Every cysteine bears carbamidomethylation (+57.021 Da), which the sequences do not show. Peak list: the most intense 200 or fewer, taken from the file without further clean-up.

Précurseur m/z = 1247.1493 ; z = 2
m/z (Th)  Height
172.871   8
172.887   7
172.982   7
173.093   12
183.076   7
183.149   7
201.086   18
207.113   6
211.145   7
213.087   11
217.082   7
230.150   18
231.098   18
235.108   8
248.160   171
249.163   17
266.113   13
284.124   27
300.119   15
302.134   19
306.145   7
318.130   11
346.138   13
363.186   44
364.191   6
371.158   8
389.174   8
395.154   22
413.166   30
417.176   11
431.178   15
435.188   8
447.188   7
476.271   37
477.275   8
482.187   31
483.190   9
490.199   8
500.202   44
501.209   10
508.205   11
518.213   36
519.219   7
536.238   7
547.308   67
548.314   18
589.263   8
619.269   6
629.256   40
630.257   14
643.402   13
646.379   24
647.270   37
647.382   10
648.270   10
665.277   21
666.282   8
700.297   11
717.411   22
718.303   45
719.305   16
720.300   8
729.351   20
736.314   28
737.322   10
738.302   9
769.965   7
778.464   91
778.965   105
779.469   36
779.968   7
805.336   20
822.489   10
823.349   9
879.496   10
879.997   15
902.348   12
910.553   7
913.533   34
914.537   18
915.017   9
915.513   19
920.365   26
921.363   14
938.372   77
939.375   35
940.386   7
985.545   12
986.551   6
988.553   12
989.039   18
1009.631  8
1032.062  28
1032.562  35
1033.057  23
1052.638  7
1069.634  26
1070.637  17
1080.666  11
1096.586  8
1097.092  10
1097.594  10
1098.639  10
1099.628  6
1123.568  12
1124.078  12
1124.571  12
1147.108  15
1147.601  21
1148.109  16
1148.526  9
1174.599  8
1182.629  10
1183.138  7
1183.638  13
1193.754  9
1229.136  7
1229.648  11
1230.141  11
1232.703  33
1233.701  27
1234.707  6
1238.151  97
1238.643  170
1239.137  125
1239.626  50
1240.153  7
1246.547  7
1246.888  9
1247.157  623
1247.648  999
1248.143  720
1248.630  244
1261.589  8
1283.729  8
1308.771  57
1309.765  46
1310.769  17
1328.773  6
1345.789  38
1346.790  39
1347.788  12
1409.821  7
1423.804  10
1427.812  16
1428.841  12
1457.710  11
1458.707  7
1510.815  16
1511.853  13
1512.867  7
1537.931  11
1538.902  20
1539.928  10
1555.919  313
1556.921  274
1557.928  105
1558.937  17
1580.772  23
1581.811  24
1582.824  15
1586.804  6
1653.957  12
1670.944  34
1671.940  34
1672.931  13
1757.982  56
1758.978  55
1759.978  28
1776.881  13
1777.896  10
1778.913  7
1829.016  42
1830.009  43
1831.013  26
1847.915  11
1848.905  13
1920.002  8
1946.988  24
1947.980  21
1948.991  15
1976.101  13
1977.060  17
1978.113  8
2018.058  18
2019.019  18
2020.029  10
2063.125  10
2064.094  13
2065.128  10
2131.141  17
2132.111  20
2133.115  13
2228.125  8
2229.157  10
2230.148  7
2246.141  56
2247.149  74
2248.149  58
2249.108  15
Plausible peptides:
1. EATESFASDPILYRPVAVALDTK [very high]
Mods: none
Elemental formula: C112H177N27O37
Theoretical neutral mass: 2492.2799 Da
Mass error: +1.7 ppm
Intensity explained: 51%
Cleavages seen: 19 of 22
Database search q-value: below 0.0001
From protein: Pyruvate kinase PKM (Pkm, P52480)
Position in protein: 93-115
Organism: Mus musculus
Precursor neutral mass: 2492.284 Da
Interpreted peaks: 173.093 -> a2; 183.076 -> b2-H2O; 183.149 -> int PI-CO; 201.086 -> b2; 207.113 -> int SF-CO; 211.145 -> int PI; 213.087 -> int DP; 217.082 -> int ES; 230.150 -> y2-H2O; 231.098 -> int TE; 235.108 -> int SF; 248.160 -> y2; 249.163 -> y2 iso1; 284.124 -> b3-H2O; 300.119 -> int SDP; 302.134 -> b3; 306.145 -> int SFA; 318.130 -> int TES; 363.186 -> y3; 364.191 -> y3 iso1; 371.158 -> int ASDP; 413.166 -> b4-H2O; 431.178 -> b4; 435.188 -> int ESFA; 476.271 -> y4; 477.275 -> y4 iso1; 500.202 -> b5-H2O; 501.209 -> b5-H2O iso1; 518.213 -> b5; 519.219 -> b5 iso1; 547.308 -> y5; 548.314 -> y5 iso1; 646.379 -> y6; 647.270 -> b6-H2O; 647.382 -> y6 iso1; 648.270 -> b6-H2O iso1; 665.277 -> b6; 666.282 -> b6 iso1; 717.411 -> y7; 718.303 -> b7-H2O; 719.305 -> b7-H2O iso1; 736.314 -> b7; 737.322 -> b7 iso1; 778.464 -> y14 2+; 778.965 -> y14 2+ iso1; 779.469 -> y14 2+ iso2; 779.968 -> y14 2+ iso3; 805.336 -> b8-H2O; 823.349 -> b8; 879.496 -> y16 2+; 879.997 -> y16 2+ iso1; 913.533 -> y9; 914.537 -> y9 iso1; 915.017 -> y17 2+; 915.513 -> y17 2+ iso1; 920.365 -> b9-H2O; 921.363 -> b9-H2O iso1; 938.372 -> b9; 939.375 -> b9 iso1; 940.386 -> b9 iso2; 988.553 -> y18 2+; 1032.062 -> y19 2+; 1032.562 -> y19 2+ iso1; 1033.057 -> y19 2+ iso2; 1069.634 -> y10; 1070.637 -> y10 iso1; 1096.586 -> y20 2+; 1097.092 -> y20 2+ iso1; 1097.594 -> y20 2+ iso2; 1123.568 -> b21 2+; 1124.078 -> b21 2+ iso1; 1124.571 -> b21 2+ iso2; 1147.108 -> y21 2+; 1147.601 -> y21 2+ iso1; 1148.109 -> y21 2+ iso2; 1148.526 -> b11; 1182.629 -> y22 2+; 1183.138 -> y22 2+ iso1; 1183.638 -> y22 2+ iso2; 1232.703 -> y11; 1233.701 -> y11 iso1; 1234.707 -> y11 iso2; 1238.151 -> p-H2O 2+; 1238.643 -> p-NH3 2+; 1239.137 -> p-NH3 2+ iso1; 1261.589 -> b12; 1328.773 -> y12-NH3; 1345.789 -> y12; 1346.790 -> y12 iso1; 1347.788 -> y12 iso2; 1537.931 -> y14-H2O; 1538.902 -> y14-NH3; 1555.919 -> y14; 1556.921 -> y14 iso1; 1557.928 -> y14 iso2; 1558.937 -> y14 iso3; 1580.772 -> b14; 1670.944 -> y15; 1671.940 -> y15 iso1; 1672.931 -> y15 iso2; 1757.982 -> y16; 1758.978 -> y16 iso1; 1759.978 -> y16 iso2; 1776.881 -> b16; 1777.896 -> b16 iso1; 1778.913 -> b16 iso2; 1829.016 -> y17; 1830.009 -> y17 iso1; 1831.013 -> y17 iso2; 1847.915 -> b17; 1848.905 -> b17 iso1; 1946.988 -> b18; 1947.980 -> b18 iso1; 1948.991 -> b18 iso2; 1976.101 -> y18; 2063.125 -> y19; 2228.125 -> b21-H2O; 2246.141 -> b21; 2247.149 -> b21 iso1; 2248.149 -> b21 iso2

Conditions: The analysed material came from Mus musculus. The sample: material: retina; genotype: wild type; health: healthy; time: postnatal day 38; setting: dark rearing to postnatal day 28, then cyclic light rearing for 9 days; sex: male. The protease used was trypsin. Acquired on Q Exactive with HCD.